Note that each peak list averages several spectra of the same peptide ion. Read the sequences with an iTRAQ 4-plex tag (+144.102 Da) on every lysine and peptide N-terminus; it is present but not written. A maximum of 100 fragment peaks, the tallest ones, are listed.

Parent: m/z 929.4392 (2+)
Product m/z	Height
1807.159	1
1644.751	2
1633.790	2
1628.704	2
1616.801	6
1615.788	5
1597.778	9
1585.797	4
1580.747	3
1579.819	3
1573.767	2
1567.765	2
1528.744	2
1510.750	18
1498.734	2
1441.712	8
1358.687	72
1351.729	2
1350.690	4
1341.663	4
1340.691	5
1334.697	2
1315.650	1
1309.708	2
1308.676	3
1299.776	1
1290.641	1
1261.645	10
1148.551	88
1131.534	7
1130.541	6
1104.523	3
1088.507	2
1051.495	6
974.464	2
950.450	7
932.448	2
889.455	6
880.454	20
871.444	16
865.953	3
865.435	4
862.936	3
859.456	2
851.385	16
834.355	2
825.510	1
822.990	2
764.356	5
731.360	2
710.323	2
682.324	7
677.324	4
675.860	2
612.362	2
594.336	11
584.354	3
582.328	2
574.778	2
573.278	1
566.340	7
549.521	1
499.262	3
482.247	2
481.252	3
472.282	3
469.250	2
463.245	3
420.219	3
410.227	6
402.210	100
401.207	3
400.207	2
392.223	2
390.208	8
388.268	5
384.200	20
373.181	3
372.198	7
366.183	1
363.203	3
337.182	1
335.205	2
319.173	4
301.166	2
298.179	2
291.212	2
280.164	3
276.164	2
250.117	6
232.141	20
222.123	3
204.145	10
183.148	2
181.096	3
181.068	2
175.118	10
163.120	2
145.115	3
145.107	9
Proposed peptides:
* SST(+79.97)PLPTVSSSAENTR [99%]
PTMs: phosphorylation on T3
Molecular formula: C70[13C]3H125N21[15N]O32P
Theoretical neutral mass: 1856.8639 Da
Cleavages seen: 13 of 15
Protein match: Lamina-associated polypeptide 2, isoforms alpha/zeta (Tmpo, Q61033)
Position in protein: 157-172
Species: Mus musculus
Assignments:
b3-H3PO4: 402.210
y11: 1148.551
y13: 1358.687
p-H3PO4 2+: 880.454
b1: 232.141
y8: 851.385
a1: 204.145
y12: 1261.645
y1: 175.118
whole tag: 145.107
y3: 390.208
y14-H3PO4: 1441.712
y11-NH3: 1131.534
y3-H2O: 372.198
y9: 950.450
a5: 682.324
y10: 1051.495
y11-H2O: 1130.541
y7: 764.356
y13-NH3: 1341.663
y6: 677.324
b2: 319.173
int(PTV-H2O): 280.164
b4-H3PO4: 499.262
y3-NH3: 373.181
y11 2+: 574.778
b5: 710.323
y8-NH3: 834.355
y15-H3PO4: 1528.744
y2: 276.164
y9-H2O: 932.448
int(PTV): 298.179

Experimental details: The analysed material came from Mus musculus. The method of fragmentation was HCD.